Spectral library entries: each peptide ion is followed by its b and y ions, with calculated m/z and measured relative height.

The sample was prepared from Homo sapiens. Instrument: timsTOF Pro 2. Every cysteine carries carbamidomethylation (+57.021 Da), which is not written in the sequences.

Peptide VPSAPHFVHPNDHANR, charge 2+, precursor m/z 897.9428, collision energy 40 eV
960.439;100.0 (y8)
972.505;78.4 (b9)
355.198;51.0 (b4)
823.381;47.1 (y7)
612.285;45.1 (y5)

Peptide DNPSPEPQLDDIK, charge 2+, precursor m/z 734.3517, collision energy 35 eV
828.446;100.0 (y7)
414.162;53.1 (b4)
260.197;35.7 (y2)
1054.542;35.7 (y9)
327.130;31.3 (b3)
230.077;29.1 (b2)
1141.573;24.0 (y10)
490.251;23.5 (y4)
1238.626;23.5 (y11)
978.453;21.2 (b9)
731.393;19.0 (y6)
375.224;16.8 (y3)
603.335;13.4 (y5)
640.257;6.1 (b6)

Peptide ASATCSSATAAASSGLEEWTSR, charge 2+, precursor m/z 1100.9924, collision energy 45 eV
491.192;100.0 (b5)
363.199;76.9 (y3)
549.278;69.2 (y4)
262.151;65.9 (y2)
665.256;53.9 (b7)
1151.533;43.9 (y10)
736.293;41.7 (b8)
1064.501;30.8 (y9)
578.224;29.7 (b6)
977.469;26.4 (y8)
908.378;24.2 (b10)
807.363;22.0 (y6)
1293.607;11.0 (y12)

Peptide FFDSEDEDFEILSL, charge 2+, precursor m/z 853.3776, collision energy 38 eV
295.144;100.0 (b2)
332.218;98.3 (y3)
219.134;89.8 (y2)
741.273;86.4 (b6)
1374.537;79.6 (b11)
870.315;66.1 (b7)
985.342;64.4 (b8)
410.171;62.7 (b3)
1261.453;59.3 (b10)
497.203;55.9 (b4)
1132.411;42.4 (b9)

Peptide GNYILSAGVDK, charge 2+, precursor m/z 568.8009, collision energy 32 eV
689.383;100.0 (y7)
418.230;87.3 (y4)
802.467;73.5 (y8)
576.299;46.1 (y6)
262.140;41.2 (y2)
489.267;38.2 (y5)
335.135;37.3 (b3)
965.530;35.3 (y9)
561.303;30.4 (b5)
648.335;26.5 (b6)

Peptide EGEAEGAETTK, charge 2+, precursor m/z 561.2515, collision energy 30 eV
606.309;100.0 (y6)
735.352;38.6 (y7)
549.288;25.6 (y5)
349.208;25.3 (y3)
316.114;17.0 (b3)
248.160;15.1 (y2)
806.389;14.5 (y8)
516.194;12.8 (b5)
478.251;12.2 (y4)
387.151;10.8 (b4)
935.432;10.2 (y9)
992.453;8.2 (y10)

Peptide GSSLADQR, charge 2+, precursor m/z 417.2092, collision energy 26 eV
489.242;100.0 (y4)
303.178;59.4 (y2)
418.204;39.5 (y3)
602.326;25.5 (y5)
689.358;17.3 (y6)
232.093;8.9 (b3)